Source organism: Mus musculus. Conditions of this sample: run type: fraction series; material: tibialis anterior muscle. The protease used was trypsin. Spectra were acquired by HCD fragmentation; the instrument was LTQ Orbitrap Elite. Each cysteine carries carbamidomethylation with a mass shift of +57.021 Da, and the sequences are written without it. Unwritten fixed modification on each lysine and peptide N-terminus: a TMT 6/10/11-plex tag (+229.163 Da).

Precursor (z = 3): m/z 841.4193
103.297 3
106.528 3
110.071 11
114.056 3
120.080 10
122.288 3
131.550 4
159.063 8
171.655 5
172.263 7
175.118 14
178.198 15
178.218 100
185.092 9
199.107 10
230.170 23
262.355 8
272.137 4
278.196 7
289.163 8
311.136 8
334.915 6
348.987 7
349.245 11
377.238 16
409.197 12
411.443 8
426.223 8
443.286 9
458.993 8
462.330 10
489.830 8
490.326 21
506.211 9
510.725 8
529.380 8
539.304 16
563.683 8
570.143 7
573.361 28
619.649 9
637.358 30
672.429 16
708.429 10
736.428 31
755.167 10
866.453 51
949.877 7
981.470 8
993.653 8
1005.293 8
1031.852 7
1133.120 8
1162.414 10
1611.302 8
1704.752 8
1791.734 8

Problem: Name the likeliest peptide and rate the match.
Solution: {"FIM(ox)VPSGNM(ox)GVFDPTEIHNR": "99%"}

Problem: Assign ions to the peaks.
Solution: y_1 at 175.118, y_2 at 289.163, y_3 at 426.223, y_4 at 539.304, y_7 at 866.453, y_8 at 981.470, b_1 at 377.238, b_2 at 490.326, b_3 at 637.358, b_4 at 736.428, y_2-NH3 at 272.137, y_3-NH3 at 409.197, b_3-CH4SO at 573.361, b_4-CH4SO at 672.429, a_1 at 349.245, a_2 at 462.330, a_4 at 708.429, immonium H at 110.071, immonium F at 120.080, tag ion at 230.170

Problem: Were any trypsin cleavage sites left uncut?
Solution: No site was missed.

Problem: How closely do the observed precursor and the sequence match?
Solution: Using the theoretical m/z of 841.4172, one obtains an error of +2.5 ppm.